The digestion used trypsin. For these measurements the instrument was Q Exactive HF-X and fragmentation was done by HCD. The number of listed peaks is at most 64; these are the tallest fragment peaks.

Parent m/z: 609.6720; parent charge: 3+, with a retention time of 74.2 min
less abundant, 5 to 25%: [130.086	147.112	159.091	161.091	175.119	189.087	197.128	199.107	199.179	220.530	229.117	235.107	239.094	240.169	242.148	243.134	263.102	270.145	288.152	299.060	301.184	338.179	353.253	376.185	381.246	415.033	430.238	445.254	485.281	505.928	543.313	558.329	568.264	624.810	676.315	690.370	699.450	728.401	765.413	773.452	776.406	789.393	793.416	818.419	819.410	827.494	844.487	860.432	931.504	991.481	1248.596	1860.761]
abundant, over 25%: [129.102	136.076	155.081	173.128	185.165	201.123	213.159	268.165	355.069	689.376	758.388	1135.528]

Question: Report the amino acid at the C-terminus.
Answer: R, that is, arginine.

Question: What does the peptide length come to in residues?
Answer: 17 residues.

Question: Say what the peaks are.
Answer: y_1 +R 175.12 | y_2 +Y 338.18 | y_5 +SNH 676.32 | y_6 +L 789.39 | y_7 +A 860.43 | y_8 +M 991.48 | y_10 +GS 1135.53 | y_10++ 568.26 | y_11 +L 1248.60 | y_11++ 624.81 | y_14++ +PGL 758.39 | y_14+++ 505.93 | b_2 +LV 213.16 | b_16-NH3++ 818.42 | a_2 185.17 | int PGL 268.17 | int PGLL 381.25 | imm. Y 136.08

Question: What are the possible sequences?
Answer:
  LVVPGLLGSMALSNHYR 99%